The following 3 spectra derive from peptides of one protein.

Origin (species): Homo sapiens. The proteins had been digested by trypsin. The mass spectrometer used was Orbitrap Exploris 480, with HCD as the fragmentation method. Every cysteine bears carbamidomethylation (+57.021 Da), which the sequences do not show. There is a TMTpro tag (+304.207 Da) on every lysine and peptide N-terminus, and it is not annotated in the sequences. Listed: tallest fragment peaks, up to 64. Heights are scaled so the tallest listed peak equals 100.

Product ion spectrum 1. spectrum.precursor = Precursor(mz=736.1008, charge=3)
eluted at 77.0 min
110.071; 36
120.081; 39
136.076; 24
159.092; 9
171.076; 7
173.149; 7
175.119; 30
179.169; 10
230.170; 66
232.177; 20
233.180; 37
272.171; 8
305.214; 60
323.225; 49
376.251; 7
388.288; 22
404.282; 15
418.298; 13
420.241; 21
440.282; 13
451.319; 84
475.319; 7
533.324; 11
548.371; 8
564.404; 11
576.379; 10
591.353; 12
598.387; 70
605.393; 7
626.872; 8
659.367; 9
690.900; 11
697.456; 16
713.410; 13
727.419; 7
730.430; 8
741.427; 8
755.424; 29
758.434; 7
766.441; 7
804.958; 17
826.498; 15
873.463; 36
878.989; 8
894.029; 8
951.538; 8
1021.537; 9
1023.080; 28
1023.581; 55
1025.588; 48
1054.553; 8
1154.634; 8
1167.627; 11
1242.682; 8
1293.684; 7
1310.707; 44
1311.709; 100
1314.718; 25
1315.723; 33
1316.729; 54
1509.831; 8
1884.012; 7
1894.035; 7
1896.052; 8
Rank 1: DLSKEAQEVFK (confidence 0.99)
Annotation: 120.081 (imm. F), 305.214 (tag ion), 420.241 (b1), 451.319 (y1), 533.324 (b2), 591.353 (b5 2+), 598.387 (y2), 626.872 (b6 2+), 690.900 (b7 2+), 697.456 (y3), 730.430 (parent-NH3 3+), 755.424 (b8 2+), 804.958 (b9 2+), 826.498 (y4), 894.029 (y10 2+), 1025.588 (y6), 1154.634 (y7), 1509.831 (b8)

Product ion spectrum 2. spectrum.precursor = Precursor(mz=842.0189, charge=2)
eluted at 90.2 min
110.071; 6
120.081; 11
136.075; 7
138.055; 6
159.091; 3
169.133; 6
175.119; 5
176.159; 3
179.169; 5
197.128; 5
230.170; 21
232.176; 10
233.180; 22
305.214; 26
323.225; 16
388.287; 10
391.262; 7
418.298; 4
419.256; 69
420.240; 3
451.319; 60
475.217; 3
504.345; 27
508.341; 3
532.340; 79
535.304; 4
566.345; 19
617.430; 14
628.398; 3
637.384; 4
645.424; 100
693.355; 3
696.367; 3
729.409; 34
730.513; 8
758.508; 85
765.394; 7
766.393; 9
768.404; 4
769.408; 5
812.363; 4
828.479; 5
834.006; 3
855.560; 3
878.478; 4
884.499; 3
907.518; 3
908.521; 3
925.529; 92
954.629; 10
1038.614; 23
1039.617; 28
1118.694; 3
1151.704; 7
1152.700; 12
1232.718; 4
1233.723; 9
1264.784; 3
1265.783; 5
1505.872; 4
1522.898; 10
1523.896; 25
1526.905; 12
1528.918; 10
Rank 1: NIILPVYDK (confidence 0.99)
Annotation: 136.075 (imm. Y), 169.133 (int(PV-CO)), 197.128 (int(PV)), 305.214 (tag ion), 391.262 (a1), 419.256 (b1), 451.319 (y1), 475.217 (int(PVYD)), 504.345 (a2), 532.340 (b2), 566.345 (y2), 617.430 (a3), 628.398 (b3-NH3), 645.424 (b3), 729.409 (y3), 730.513 (a4), 758.508 (b4), 828.479 (y4), 855.560 (b5), 907.518 (y5-H2O), 908.521 (y5-H2O M+1), 925.529 (y5), 954.629 (b6), 1038.614 (y6), 1039.617 (y6 M+1), 1151.704 (y7), 1232.718 (b8), 1264.784 (y8)

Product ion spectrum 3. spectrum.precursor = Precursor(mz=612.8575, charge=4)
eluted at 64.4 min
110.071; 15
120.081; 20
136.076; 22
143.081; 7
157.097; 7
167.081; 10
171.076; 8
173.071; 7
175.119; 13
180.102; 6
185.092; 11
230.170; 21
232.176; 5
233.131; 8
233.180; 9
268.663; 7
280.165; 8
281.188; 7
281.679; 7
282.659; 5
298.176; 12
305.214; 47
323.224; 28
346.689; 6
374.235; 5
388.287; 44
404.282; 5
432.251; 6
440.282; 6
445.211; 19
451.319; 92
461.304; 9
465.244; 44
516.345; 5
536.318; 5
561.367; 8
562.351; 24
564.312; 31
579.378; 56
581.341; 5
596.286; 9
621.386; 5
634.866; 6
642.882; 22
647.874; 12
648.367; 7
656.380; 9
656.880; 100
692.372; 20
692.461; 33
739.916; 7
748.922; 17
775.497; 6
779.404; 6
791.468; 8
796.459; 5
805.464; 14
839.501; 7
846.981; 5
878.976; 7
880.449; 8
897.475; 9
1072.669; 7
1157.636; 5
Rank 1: CVQSTKPSLM(+15.99)IQK (confidence 0.99)
Annotation: 157.097 (int(PS-CO)), 167.081 (int(PS-H2O)), 185.092 (int(PS)), 280.165 (int(PSL-H2O)), 281.679 (y2-NH3 2+), 298.176 (int(PSL)), 305.214 (tag ion), 445.211 (int(PSLM(+15.99))), 451.319 (y1), 465.244 (b1), 536.318 (a2), 561.367 (y2-H2O), 562.351 (y2-NH3), 564.312 (b2), 579.378 (y2), 621.386 (int(STK)), 647.874 (b6-H2O 2+), 648.367 (b6-NH3 2+), 656.880 (b6 2+), 692.372 (b3), 692.461 (y3), 739.916 (b8-H2O 2+), 748.922 (b8 2+), 775.497 (y4-CH4SO), 779.404 (b4), 796.459 (b9-H2O 2+), 805.464 (b9 2+), 839.501 (y4), 878.976 (b10 2+), 880.449 (b5), 1072.669 (y7-CH4SO)

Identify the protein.
Apolipoprotein B-100 (APOB, P04114).